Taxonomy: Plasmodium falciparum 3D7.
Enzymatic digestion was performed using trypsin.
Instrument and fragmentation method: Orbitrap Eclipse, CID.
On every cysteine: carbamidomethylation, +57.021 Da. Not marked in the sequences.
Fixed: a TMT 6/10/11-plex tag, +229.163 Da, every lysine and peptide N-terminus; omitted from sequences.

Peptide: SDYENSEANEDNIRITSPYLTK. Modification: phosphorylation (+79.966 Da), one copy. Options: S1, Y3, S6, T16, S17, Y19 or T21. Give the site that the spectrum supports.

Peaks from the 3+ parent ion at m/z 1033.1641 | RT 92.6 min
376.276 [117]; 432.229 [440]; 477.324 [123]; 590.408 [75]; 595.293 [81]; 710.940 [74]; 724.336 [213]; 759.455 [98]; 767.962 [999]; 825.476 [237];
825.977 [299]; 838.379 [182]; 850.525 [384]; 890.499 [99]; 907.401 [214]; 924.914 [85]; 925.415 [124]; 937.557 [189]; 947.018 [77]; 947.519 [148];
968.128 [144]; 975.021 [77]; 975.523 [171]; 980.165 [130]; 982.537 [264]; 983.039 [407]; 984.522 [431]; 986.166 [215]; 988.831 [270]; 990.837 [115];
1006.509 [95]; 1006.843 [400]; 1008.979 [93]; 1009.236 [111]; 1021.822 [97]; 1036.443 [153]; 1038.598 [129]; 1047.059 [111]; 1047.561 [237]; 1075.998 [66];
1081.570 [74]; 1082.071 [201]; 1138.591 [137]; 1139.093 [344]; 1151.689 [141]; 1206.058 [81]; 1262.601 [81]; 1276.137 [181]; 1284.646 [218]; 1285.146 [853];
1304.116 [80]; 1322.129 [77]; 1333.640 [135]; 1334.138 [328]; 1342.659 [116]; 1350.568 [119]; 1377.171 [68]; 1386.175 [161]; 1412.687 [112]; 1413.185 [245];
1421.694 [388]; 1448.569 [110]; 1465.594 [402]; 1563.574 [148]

On the basis of b(3) at 595.293, b(4) at 724.336 and b(5) at 838.379, the site that fits is S6, not Y3. It is S6, and not S1, that fits b(2) at 432.229, b(4) at 724.336 and b(5) at 838.379. y(11)++ at 767.962, y(12)++ at 825.476 and y(15)++ at 982.537 can be explained by S6 but not by T16. The residue carrying it is S6: SDYENS(+79.97)EANEDNIRITSPYLTK.

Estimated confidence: firm, 99%
What each peak is:
- y(1), 376.28
- b(2), 432.23
- y(2), 477.32
- y(3), 590.41
- b(3), 595.29
- y(10)++, 710.94
- b(4), 724.34
- y(11)-NH3++, 759.46
- y(11)++, 767.96
- y(12)++, 825.48
- y(12)++ M+1, 825.98
- b(5), 838.38
- y(5), 850.53
- b(6)-H3PO4, 907.40
- b(14)-H3PO4++, 924.91
- b(14)-H3PO4++ M+1, 925.42
- y(6), 937.56
- y(14)++, 947.02
- y(14)++ M+1, 947.52
- y(15)++, 982.54
- y(15)++ M+1, 983.04
- b(7)-H3PO4, 1036.44
- y(7), 1038.60
- y(16)++, 1047.06
- y(16)++ M+1, 1047.56
- y(17)-H3PO4++, 1081.57
- y(18)-H3PO4++, 1138.59
- y(18)-H3PO4++ M+1, 1139.09
- y(8), 1151.69
- y(20)-H3PO4++, 1284.65
- y(20)++, 1333.64
- y(20)++ M+1, 1334.14
- b(10)-H3PO4, 1350.57
- b(11)-H3PO4, 1465.59
- b(11), 1563.57